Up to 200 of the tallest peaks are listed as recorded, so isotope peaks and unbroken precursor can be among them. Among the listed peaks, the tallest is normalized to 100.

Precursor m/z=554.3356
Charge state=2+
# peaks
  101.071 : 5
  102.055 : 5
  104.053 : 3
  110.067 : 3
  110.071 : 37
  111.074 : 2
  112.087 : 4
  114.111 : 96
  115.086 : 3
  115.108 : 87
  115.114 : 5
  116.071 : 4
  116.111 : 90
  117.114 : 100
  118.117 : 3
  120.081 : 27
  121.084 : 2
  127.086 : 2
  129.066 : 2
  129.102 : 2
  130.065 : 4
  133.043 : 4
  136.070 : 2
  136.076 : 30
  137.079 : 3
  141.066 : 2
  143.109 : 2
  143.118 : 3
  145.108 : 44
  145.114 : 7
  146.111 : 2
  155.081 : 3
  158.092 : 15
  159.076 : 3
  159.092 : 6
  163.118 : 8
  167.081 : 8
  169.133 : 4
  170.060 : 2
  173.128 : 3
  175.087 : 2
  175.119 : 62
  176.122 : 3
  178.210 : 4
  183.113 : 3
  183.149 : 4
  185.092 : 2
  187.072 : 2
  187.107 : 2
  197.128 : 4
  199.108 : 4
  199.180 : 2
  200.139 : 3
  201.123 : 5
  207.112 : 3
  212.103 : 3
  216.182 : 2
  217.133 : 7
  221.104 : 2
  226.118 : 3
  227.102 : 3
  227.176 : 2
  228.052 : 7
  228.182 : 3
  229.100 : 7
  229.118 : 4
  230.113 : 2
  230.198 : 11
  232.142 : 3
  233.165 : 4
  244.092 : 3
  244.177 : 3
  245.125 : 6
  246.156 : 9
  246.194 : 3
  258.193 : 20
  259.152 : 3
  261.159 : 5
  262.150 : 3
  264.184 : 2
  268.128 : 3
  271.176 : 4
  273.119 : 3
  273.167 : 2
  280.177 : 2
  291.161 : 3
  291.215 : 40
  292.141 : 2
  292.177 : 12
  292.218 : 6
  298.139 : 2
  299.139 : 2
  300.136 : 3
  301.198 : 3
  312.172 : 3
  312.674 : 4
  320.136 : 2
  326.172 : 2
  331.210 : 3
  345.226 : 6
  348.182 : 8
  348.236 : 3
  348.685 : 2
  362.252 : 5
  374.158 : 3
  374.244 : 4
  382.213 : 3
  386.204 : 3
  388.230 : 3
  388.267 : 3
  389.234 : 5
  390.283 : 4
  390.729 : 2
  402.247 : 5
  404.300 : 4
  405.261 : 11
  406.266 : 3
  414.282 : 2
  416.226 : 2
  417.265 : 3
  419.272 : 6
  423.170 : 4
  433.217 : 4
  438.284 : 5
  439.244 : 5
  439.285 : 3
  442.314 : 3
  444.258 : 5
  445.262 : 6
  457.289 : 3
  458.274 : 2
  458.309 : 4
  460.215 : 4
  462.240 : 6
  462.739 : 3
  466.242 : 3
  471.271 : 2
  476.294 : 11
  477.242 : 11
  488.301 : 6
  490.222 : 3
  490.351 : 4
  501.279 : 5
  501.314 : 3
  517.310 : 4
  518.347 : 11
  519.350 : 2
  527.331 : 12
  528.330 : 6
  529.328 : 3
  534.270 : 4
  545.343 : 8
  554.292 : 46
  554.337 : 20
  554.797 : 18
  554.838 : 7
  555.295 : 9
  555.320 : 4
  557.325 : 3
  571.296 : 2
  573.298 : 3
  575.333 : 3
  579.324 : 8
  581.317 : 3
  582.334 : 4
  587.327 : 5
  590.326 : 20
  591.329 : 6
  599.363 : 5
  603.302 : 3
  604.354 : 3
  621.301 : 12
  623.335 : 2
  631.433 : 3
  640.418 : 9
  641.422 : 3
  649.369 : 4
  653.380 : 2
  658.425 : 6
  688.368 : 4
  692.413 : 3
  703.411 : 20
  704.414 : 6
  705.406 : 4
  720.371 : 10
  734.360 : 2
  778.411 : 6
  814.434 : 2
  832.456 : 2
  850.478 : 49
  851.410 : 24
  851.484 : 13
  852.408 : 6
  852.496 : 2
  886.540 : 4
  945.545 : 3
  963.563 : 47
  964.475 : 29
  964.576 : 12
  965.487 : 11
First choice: [iTRAQ4plex]-LFILSQSR
P(correct): 98%
Molecular formula: C48[13C]3H86N13[15N]O13
Explained intensity: 46%
Source protein: Pleckstrin homology domain-containing family S member 1 (Plekhs1, Q8BW88)
Protein's organism: Mus musculus
Measured neutral mass: 1106.657 Da
Residues whose order the peaks leave open: S5-Q6
Ions assigned: Q immonium at 101.071, R-NH3 immonium at 112.087, reporter ion at 114.111, reporter ion at 115.108, reporter ion at 115.114, reporter ion at 116.111, reporter ion at 117.114, reporter ion isotope at 118.117, F immonium at 120.081, F immonium isotope at 121.084, cleaved tag at 145.108, cleaved tag isotope at 146.111, y1-NH3 at 158.092, y1 at 175.119, y1 isotope at 176.122, a1 at 230.198, y2-NH3 at 245.125, b1 at 258.193, y2 at 262.150, FIL internal at 374.244, b2 at 405.261, b2 isotope at 406.266, y4-NH3 at 460.215, y4 at 477.242, a3 at 490.351, b3 at 518.347, b3 isotope at 519.350, p++ at 554.337, p++ isotope at 554.838, y5-NH3 at 573.298, y5 at 590.326, y5 isotope at 591.329, b4 at 631.433, y6 at 703.411, y6 isotope at 704.414, y7 at 850.478, y7 isotope at 851.484

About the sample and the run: Species sampled: Mus musculus. Conditions of this sample: material: sperm; itraq mix: Cmtm4 knockout and wild type. Proteins were cut into peptides with trypsin. Mass spectrometer: Q Exactive.